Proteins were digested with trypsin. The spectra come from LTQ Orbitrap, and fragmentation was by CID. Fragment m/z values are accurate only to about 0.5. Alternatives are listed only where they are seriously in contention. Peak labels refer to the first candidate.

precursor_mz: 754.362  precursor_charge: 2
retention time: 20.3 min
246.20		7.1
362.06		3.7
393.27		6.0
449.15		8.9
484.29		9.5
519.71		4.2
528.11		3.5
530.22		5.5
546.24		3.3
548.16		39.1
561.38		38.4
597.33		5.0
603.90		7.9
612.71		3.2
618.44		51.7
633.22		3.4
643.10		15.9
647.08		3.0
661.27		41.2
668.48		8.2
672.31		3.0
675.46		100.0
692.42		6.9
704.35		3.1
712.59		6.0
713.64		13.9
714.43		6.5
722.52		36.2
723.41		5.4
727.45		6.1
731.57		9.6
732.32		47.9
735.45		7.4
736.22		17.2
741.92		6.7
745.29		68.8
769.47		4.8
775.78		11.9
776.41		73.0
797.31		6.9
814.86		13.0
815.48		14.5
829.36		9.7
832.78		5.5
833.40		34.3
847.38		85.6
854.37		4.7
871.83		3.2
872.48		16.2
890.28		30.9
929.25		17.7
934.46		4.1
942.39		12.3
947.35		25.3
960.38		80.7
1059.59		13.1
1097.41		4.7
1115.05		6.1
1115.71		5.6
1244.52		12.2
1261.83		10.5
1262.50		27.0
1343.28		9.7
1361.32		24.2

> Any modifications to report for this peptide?
Yes, record oxidation on M4 and oxidation on M13.

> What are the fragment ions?
y2 = 246.20; y3 = 393.27; b4 = 449.15; b5-H2O = 530.22; b5 = 548.16; y5 = 561.38; y12++ = 603.90; y6 = 618.44; a6 = 633.22; b6 = 661.27; y7 = 675.46; a7 = 704.35; b7 = 732.32; precursor-H2O++ = 745.29; y8 = 776.41; b8-H2O = 815.48; y9-H2O = 829.36; b8 = 833.40; y9 = 847.38; b9-H2O = 872.48; b9 = 890.28; b10 = 947.35; y10 = 960.38; y11 = 1059.59; b12-H2O = 1097.41; b13-H2O = 1244.52; b13 = 1262.50

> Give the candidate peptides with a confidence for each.
1. DADM[+15.9949]VLATGGPAM[+15.9949]VK 99%

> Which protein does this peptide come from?
Aldehyde-alcohol dehydrogenase (adhE, A0A136WFY6, Anaerotignum neopropionicum), residues 200 to 214.

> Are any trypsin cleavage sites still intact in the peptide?
None were missed.